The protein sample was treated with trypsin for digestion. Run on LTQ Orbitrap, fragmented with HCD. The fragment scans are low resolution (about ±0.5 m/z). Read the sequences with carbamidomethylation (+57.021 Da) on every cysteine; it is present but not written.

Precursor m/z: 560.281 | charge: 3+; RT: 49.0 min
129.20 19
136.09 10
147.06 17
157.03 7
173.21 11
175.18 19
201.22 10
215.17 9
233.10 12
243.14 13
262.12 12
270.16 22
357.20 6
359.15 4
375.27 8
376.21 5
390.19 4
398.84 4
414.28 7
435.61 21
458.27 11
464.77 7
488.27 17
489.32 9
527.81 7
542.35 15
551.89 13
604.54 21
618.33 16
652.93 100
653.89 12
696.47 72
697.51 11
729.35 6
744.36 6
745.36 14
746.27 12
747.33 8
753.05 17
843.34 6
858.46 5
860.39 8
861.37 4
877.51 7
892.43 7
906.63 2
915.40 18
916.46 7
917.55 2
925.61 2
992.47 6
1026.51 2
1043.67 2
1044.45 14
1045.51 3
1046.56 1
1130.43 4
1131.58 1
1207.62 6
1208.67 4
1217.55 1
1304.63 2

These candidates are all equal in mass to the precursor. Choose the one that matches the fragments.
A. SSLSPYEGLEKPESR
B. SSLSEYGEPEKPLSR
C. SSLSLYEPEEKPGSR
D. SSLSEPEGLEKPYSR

The answer is A. b and y ions that find a matching peak: 15 for A, 10 for B, 9 for C and 9 for D.

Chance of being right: 99%
Peak annotations: {"652.93": "y11 2+", "696.47": "y12 2+", "270.16": "b3-H2O", "604.54": "y10 2+", "435.61": "y11 3+", "175.18": "y1 or b2", "915.40": "y8", "147.06": "a2", "753.05": "y13 2+ or b14 2+", "488.27": "y4", "745.36": "y6", "1044.45": "y9", "262.12": "y2", "458.27": "y8 2+", "136.09": "Imm-Y", "375.27": "b4", "464.77": "y12 3+", "357.20": "b4-H2O", "1207.62": "y10", "858.46": "y7", "1208.67": "y10 isotope", "1026.51": "y9-H2O", "1304.63": "y11"}